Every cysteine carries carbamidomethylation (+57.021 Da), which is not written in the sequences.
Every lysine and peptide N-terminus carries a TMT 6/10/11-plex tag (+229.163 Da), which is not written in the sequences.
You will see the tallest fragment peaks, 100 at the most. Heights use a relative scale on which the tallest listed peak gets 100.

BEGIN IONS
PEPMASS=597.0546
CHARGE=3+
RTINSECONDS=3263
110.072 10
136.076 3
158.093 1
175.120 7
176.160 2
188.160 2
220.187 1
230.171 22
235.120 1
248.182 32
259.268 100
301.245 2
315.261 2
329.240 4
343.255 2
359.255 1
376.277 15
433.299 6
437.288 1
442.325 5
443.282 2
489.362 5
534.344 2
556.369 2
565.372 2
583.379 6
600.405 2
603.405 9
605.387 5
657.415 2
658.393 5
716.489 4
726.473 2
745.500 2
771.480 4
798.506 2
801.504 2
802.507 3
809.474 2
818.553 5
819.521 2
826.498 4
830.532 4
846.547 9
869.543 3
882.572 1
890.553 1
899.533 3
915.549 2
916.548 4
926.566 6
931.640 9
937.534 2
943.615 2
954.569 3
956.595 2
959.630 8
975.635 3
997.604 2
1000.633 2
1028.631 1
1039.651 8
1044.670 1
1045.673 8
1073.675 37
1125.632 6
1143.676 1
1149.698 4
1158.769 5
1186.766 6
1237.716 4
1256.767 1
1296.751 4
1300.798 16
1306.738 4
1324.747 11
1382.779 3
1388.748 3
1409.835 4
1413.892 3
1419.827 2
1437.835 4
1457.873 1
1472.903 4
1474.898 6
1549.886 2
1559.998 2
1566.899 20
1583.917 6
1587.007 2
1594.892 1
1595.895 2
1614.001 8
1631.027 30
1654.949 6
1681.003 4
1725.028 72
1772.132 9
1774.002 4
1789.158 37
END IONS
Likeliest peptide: GKTTLNINIK
Confidence: 99%
Chemical formula: C72[13C]12H148N17[15N]3O21
Theoretical neutral mass: 1788.1442 Da
Precursor mass error: -1.2 ppm
Cleavages seen: 7 of 9
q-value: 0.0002
Organism: Bacillus subtilis
Order taken from the database: G1-T3
Assignments: {"1789.158": "p+", "1073.675": "b6+", "230.171": "intact tag", "1300.798": "b8+", "376.277": "y1+", "846.547": "b4+", "603.405": "y3+", "931.640": "a5+", "959.630": "b5+", "1186.766": "b7+", "818.553": "a4+", "1158.769": "a7+", "489.362": "y2+", "830.532": "y5+", "716.489": "y4+", "1413.892": "b9+", "943.615": "y6+", "745.500": "b3+", "1044.670": "y7+"}

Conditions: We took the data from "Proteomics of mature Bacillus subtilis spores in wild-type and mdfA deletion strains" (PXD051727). The sample originates from Bacillus subtilis PY79. Conditions of this sample: strain: PY79; material: mature spores; extract: high pH reversed-phase peptide fraction; fraction: 8. Protease used: trypsin. The peptides were measured on Orbitrap Fusion.